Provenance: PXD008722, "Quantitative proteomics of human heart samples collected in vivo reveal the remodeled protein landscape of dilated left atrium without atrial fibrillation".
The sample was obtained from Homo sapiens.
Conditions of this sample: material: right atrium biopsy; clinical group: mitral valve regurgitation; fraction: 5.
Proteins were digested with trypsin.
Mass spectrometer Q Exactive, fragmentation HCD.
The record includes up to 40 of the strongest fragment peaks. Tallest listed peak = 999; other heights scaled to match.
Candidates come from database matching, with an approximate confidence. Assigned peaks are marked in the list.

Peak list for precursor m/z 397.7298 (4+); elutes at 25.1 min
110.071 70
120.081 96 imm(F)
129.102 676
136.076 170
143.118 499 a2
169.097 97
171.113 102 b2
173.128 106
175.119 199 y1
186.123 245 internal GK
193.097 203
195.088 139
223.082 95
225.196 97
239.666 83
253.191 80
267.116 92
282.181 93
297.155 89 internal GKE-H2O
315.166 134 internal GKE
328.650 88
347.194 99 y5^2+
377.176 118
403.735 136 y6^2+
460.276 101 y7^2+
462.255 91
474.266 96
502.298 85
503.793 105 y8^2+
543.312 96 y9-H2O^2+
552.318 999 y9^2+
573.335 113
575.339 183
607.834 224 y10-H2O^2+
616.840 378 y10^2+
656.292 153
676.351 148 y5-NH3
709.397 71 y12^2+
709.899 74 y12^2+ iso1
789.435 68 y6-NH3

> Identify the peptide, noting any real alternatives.
AVGKEPSLIFTNRR
Confidence: confident, 99%